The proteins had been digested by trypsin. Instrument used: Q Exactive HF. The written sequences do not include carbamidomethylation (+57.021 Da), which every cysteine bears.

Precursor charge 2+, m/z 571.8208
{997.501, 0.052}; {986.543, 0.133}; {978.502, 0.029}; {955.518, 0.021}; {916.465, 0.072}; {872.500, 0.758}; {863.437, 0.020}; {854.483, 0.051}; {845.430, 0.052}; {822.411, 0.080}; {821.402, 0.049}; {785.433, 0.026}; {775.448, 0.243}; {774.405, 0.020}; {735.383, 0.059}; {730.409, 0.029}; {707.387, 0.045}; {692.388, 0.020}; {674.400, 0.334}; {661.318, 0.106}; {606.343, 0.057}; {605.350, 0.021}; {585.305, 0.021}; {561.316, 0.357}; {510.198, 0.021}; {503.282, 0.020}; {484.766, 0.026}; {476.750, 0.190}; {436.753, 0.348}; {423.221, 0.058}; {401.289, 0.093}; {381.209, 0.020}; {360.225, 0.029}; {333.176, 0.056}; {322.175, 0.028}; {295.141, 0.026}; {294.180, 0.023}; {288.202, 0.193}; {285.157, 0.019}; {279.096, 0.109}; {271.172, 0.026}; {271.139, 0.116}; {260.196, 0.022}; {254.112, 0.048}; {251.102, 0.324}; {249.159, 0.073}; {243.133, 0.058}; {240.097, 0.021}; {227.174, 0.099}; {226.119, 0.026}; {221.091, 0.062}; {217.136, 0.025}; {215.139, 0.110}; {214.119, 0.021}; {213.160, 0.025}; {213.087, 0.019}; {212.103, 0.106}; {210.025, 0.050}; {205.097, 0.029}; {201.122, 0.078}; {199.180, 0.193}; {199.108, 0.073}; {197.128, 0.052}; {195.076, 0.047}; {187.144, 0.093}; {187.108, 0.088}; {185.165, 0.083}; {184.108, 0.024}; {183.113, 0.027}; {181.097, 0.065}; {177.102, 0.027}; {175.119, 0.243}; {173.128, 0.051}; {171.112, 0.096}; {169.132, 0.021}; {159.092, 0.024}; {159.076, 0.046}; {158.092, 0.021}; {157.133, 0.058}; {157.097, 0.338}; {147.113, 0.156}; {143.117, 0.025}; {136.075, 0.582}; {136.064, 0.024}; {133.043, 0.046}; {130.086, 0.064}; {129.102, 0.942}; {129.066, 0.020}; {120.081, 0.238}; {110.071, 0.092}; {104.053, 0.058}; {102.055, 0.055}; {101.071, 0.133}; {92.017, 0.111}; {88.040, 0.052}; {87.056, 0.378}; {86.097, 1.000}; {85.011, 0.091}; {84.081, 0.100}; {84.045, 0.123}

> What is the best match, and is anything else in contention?
GVNPTLCIIR, very strong, 99%

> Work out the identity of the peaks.
175.12 = y1 | 288.20 = y2 | 401.29 = y3 | 561.32 = y4 | 674.40 = y5 | 775.45 = y6 | 872.50 = y7 | 436.75 = y7^2+ | 986.54 = y8 | 157.10 = b2 | 271.14 = b3 | 158.09 = y1-NH3 | 271.17 = y2-NH3 | 854.48 = y7-H2O | 484.77 = y8-H2O^2+ | 254.11 = b3-NH3 | 129.10 = a2 | 171.11 = PT-CO internal | 181.10 = PT-H2O internal | 184.11 = NP-CO internal | 187.14 = TL-CO internal | 197.13 = TL-H2O internal | 199.11 = PT internal | 199.18 = II-CO internal | 212.10 = NP internal | 214.12 = VN internal | 215.14 = TL internal | 227.17 = II internal | 585.31 = PTLCI internal | 86.10 = Imm-L/I | 87.06 = Imm-N | 133.04 = Imm-C(cam)